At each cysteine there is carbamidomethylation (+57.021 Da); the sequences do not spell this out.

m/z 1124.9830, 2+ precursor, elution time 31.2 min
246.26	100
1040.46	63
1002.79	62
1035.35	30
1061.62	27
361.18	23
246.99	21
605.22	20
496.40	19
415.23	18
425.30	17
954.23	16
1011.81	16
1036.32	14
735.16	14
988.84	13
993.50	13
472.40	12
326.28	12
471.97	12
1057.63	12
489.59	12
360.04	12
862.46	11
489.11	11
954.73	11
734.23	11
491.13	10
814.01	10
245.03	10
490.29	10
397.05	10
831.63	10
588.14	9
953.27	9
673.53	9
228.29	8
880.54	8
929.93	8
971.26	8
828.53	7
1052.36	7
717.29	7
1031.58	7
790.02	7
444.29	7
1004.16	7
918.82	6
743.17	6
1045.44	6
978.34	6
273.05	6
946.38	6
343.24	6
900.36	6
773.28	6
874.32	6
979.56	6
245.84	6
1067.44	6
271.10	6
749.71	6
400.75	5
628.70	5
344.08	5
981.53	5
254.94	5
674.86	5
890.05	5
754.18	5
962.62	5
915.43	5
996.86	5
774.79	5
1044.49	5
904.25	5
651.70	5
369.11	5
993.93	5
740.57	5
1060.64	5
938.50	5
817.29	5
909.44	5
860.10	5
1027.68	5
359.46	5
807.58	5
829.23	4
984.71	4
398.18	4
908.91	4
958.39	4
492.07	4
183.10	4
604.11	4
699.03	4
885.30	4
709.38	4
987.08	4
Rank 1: VAGGGTAGGDRWEGEDEDEDVK [0.99]
Mods: none
Chemical formula: C91H137N27O40
Calculated monoisotopic mass: 2247.9516 Da
Error: -0.1 ppm
Bond coverage: 9 of 21
Observed mass: 2247.951 Da
Residues whose order the peaks leave open: V1-G3, G4-D10, R11-E13, E15-D16, V21-K22
Fragment annotation: 246.26 is y_2, 361.18 is y_3, 605.22 is y_5, 734.23 is y_6, 978.34 is y_8, 1035.35 is y_9, 228.29 is b_3, 743.17 is b_10, 880.54 is b_18(2+), 343.24 is y_3-18, 588.14 is y_5-17, 717.29 is y_6-17, 425.30 is b_6-18, 496.40 is b_7-18, 1067.44 is b_12-18, 415.23 is a_6, 1002.79 is b_20(2+) or y_19-18(2+), 1036.32 is y_9 iso1

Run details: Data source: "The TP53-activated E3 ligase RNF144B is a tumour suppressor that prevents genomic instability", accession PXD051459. Organism of origin: Mus musculus. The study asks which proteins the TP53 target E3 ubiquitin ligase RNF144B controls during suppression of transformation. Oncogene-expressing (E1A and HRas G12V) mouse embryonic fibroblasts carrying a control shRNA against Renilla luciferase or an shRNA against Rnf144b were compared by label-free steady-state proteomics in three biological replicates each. Recorded for this sample: material: oncogene-expressing (E1A, HRas G12V) mouse embryonic fibroblasts; genotype: Rnf144b knockdown (shRNA); medium: DMEM with 10% FBS. Enzyme used for proteolysis: trypsin. How were the spectra acquired? On Orbitrap Eclipse, using HCD. Low-resolution MS/MS; allow 0.5 m/z on fragment masses.